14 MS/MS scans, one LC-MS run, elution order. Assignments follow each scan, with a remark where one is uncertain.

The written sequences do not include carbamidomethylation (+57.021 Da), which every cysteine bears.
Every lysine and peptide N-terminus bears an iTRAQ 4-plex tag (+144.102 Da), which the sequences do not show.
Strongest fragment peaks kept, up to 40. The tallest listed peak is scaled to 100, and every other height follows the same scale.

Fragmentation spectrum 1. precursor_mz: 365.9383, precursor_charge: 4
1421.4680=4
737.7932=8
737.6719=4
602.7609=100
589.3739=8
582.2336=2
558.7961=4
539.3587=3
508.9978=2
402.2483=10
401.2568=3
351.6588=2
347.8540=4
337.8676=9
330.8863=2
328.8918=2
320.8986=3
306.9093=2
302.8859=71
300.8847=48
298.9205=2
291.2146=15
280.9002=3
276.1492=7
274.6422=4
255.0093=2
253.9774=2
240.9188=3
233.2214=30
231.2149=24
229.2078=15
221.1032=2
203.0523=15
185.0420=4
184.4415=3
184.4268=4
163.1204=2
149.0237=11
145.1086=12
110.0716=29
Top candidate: MYHSGGQHQK 40% or something unlisted 60%
Peak annotations:
291.2146,y1 +K
276.1492,b1 +M
402.2483,y2-NH3
351.6588,b5-H2O^2
110.0716,imm(H)
145.1086,tag ion

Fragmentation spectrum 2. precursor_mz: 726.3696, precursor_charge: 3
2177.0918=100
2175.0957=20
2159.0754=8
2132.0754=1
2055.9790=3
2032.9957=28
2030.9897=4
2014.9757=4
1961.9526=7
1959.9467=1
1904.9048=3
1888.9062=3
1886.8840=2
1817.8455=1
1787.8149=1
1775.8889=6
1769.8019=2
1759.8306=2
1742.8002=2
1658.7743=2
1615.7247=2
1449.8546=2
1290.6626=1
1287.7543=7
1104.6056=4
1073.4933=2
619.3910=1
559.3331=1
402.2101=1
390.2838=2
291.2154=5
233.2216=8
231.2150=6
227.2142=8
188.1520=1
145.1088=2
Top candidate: not identified

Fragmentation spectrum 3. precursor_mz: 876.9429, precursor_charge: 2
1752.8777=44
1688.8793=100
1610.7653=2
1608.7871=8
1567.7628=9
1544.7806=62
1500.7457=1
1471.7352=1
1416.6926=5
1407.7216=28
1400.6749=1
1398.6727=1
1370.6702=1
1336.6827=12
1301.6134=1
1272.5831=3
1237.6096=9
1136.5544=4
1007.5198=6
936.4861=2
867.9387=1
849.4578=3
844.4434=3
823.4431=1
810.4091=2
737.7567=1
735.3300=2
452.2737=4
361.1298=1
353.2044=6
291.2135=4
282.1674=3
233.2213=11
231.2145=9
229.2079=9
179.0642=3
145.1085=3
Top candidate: unknown

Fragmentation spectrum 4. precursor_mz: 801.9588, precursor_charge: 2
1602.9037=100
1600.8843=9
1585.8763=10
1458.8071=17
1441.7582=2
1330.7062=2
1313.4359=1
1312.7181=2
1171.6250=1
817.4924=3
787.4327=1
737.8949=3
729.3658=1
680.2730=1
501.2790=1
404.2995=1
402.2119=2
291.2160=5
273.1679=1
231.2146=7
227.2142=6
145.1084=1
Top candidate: QEVERPSASALK 90%
Molecular formula: C63[13C]6H119N19[15N]2O22
Theoretical neutral mass: 1601.8981 Da
Order not fixed by the main ion series: E4-R5, P6-A10
Peak annotations:
291.2160,y1 +K
404.2995,y2 +L
817.4924,y7
273.1679,b1 +Q
402.2119,b2 +E
501.2790,b3 +V
1602.9037,precursor
145.1084,tag ion

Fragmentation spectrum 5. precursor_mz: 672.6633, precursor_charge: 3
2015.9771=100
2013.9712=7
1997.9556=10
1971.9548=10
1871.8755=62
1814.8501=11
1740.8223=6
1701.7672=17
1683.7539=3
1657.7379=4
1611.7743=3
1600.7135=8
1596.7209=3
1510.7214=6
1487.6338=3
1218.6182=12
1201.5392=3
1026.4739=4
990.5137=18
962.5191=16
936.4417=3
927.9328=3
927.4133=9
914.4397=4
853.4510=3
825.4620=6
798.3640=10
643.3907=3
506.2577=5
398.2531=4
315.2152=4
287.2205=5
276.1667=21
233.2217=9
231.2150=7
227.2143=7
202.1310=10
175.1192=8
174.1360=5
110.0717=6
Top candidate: no peptide assigned

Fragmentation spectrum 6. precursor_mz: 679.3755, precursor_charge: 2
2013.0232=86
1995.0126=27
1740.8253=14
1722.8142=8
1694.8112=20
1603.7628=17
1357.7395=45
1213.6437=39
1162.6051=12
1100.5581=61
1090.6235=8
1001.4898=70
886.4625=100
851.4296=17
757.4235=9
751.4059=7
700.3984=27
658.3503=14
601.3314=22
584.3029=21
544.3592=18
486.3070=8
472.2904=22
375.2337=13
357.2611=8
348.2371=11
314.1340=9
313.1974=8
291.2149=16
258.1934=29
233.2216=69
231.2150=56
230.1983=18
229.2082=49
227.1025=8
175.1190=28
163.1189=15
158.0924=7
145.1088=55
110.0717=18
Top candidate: not identified

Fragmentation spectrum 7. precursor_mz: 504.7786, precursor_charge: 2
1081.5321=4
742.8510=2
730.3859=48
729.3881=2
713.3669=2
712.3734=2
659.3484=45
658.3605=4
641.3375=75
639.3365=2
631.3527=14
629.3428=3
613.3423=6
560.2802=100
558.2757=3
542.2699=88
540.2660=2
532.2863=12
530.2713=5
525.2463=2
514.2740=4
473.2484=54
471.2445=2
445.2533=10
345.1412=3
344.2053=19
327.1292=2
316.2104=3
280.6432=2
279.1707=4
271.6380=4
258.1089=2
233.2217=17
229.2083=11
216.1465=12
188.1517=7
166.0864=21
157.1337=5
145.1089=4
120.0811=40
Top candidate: GEVQTALF 40% or something unlisted 60%
Peak annotations:
166.0864,y1 +F
279.1707,y2 +L
659.3484,b5
730.3859,b6 +A
641.3375,b5-H2O
712.3734,b6-H2O
713.3669,b6-NH3
631.3527,a5
120.0811,imm(F)
145.1089,tag ion

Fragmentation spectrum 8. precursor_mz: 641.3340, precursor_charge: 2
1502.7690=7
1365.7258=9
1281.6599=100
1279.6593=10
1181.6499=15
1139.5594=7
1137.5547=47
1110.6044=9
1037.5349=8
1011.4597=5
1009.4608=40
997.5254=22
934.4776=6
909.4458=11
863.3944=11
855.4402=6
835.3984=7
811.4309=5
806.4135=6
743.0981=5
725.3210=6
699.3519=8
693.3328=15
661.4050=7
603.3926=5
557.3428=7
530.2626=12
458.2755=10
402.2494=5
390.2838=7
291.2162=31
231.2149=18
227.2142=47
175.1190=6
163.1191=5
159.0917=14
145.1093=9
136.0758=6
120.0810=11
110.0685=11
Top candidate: no confident match

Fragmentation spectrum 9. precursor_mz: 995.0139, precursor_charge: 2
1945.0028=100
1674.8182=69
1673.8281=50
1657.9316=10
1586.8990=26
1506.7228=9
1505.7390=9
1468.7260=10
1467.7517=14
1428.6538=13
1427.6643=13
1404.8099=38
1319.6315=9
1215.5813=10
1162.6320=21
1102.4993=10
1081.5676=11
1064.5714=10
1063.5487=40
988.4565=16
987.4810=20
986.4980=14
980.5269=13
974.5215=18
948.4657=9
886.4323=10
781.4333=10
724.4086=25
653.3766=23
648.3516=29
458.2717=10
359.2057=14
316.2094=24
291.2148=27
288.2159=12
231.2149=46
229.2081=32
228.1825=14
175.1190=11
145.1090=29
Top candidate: no confident match

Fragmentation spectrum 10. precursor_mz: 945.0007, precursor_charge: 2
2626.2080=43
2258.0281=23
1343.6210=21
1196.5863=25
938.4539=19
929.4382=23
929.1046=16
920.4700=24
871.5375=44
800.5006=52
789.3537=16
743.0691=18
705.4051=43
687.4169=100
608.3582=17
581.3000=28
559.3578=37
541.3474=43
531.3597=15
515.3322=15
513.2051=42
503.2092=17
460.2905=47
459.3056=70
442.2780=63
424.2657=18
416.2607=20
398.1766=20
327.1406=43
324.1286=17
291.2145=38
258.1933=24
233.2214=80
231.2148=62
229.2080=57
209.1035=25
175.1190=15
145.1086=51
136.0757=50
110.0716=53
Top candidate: not identified

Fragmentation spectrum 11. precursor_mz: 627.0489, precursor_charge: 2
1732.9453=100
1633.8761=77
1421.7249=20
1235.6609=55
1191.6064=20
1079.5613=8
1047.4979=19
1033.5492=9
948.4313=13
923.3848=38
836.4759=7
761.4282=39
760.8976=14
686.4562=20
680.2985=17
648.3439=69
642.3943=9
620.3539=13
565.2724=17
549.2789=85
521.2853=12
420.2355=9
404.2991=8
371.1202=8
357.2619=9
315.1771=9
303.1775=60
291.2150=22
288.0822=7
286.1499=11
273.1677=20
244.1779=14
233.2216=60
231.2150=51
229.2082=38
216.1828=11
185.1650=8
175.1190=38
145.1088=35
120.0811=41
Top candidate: unidentified

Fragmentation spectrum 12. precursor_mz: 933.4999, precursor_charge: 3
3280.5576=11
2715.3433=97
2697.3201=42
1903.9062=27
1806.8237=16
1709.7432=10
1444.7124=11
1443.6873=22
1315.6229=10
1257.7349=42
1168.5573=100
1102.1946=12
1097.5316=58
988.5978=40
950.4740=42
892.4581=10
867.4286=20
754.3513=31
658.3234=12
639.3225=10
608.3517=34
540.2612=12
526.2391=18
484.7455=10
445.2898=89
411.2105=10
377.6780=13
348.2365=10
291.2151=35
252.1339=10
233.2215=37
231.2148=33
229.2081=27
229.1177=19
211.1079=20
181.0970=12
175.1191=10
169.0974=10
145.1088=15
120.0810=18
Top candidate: EHNLDITEAFQVPTAPLGLYPGK 90%
Molecular formula: C123[13C]6H200N30[15N]2O37
Theoretical neutral mass: 2797.4894 Da
Order not fixed by the main ion series: E1-H2, N3-V12, P13-A15, P16-L19
Peak annotations:
291.2151,y1 +K
348.2365,y2 +G
445.2898,y3 +P
608.3517,y4 +Y
988.5978,y8
1257.7349,y11 +PTA
411.2105,b2 +EH
950.4740,b7-NH3
540.2612,b8-NH3^2
120.0810,imm(F)
145.1088,tag ion

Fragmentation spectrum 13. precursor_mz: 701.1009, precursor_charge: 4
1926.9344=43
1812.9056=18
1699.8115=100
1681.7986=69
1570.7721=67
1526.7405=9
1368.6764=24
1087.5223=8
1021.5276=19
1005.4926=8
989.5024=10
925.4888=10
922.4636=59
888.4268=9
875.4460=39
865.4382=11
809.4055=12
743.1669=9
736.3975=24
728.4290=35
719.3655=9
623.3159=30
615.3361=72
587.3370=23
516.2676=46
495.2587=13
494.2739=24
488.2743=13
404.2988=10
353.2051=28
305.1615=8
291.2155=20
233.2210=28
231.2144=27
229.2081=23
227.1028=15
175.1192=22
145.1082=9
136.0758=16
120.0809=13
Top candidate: none found

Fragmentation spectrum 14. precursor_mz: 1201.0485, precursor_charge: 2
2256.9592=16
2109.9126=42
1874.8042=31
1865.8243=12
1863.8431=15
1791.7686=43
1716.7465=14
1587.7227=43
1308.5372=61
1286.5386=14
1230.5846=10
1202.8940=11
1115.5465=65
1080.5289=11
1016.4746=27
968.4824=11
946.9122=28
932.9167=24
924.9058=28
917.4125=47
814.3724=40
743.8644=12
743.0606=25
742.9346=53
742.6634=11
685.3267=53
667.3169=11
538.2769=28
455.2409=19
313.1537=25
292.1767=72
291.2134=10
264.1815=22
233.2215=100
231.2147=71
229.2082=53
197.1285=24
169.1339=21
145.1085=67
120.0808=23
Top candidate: no peptide assigned

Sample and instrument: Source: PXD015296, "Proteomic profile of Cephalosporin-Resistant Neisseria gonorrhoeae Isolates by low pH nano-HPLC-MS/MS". Sampled organism(s): Neisseria gonorrhoeae. Recorded for this sample: material: cells; medium: GC agar; time: 20 h growth; extract: whole-cell lysate, tryptic peptides; itraq channels: reference strain ATCC 49226 (114) and three cephalosporin-resistant clinical isolates (115, 116, 117). Digestion protease: trypsin. The mass spectrometer was Q Exactive.